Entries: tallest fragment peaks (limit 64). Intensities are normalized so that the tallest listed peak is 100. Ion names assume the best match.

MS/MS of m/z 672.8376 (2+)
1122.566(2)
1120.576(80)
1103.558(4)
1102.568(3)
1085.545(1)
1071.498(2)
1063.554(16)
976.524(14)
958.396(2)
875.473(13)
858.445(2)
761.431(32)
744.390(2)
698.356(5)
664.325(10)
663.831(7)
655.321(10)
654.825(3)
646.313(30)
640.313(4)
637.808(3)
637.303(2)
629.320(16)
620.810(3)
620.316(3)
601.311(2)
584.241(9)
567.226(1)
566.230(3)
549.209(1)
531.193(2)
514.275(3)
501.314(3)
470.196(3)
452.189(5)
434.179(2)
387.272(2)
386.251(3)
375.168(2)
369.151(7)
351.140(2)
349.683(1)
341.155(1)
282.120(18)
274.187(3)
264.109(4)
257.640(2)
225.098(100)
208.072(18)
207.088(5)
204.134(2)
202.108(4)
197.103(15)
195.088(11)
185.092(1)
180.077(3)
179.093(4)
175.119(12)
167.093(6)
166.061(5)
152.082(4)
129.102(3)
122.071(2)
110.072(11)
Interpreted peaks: 175.119 = y(1); 274.187 = y(2); 387.272 = y(3); 501.314 = y(4); 761.431 = y(6); 875.473 = y(7); 976.524 = y(8); 1063.554 = y(9); 1120.576 = y(10); 629.320 = y(11)^2; 225.098 = b(2); 282.120 = b(3); 369.151 = b(4); 470.196 = b(5); 584.241 = b(6); 341.155 = b(7)^2; 958.396 = b(9); 858.445 = y(7)-NH3; 1102.568 = y(10)-H2O; 1103.558 = y(10)-NH3; 620.316 = y(11)-H2O^2; 620.810 = y(11)-NH3^2; 207.088 = b(2)-H2O; 264.109 = b(3)-H2O; 351.140 = b(4)-H2O; 452.189 = b(5)-H2O; 566.230 = b(6)-H2O; 197.103 = a(2); 663.831 = p-H2O^2; 664.325 = p-NH3^2; 167.093 = int HG-CO; 195.088 = int HG; 375.168 = int NPY; 110.072 = immonium H
Ranked matches:
1. SHGSTNPYNLVR | 0.99
Formula: C57H89N19O19; Precursor mass error: +1.8 ppm; Matched intensity: 77%; Source protein: Small ribosomal subunit protein uS5 (rpsE, Q2SU44); Residues: 133-144; Organism: Burkholderia thailandensis; Measured neutral mass: 1343.661 Da; Order taken from the database: none

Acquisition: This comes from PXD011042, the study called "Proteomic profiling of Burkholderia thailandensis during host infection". The study's record names Homo sapiens and Burkholderia thailandensis. Recorded for this sample: extract: total lysate (input); fraction: gel band 10. Proteolytic enzyme: trypsin. Instrument: Q Exactive.